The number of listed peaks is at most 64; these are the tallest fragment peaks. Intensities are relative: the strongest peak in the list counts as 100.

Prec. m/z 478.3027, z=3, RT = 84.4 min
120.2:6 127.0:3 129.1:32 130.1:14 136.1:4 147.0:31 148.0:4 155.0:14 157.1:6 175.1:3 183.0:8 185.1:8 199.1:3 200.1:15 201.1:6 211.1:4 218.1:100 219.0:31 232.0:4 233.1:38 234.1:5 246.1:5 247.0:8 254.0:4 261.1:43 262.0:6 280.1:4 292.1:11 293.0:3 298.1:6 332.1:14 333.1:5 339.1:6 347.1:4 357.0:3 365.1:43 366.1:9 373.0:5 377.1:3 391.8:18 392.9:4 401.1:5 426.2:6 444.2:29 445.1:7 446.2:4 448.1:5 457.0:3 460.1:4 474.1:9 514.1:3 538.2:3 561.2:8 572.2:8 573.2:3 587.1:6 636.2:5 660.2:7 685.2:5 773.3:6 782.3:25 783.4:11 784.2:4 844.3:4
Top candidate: KALFILPFVSVAK, 0.95
PTMs: none
Explained intensity: 27%
Backbone bonds with an ion: 4 of 12
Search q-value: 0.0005
Protein match: DNA polymerase theta (POLQ, O75417)
Taxon: Homo sapiens
Observed mass: 1431.886 Da
Ion assignments: 129.1 -> y(1)-H2O; 147.0 -> y(1); 183.0 -> b(2)-NH3; 200.1 -> b(2); 218.1 -> y(2); 460.1 -> b(4)

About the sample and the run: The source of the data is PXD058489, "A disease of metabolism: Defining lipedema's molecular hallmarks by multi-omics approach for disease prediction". Source species: Homo sapiens. Sample details: run type: fraction series; material: subcutaneous adipose tissue; fraction: gel slice 1. Protein digestion was performed with trypsin. Source instrument: Orbitrap Fusion Lumos. Fragments were measured at unit resolution, so match them within 0.5 m/z.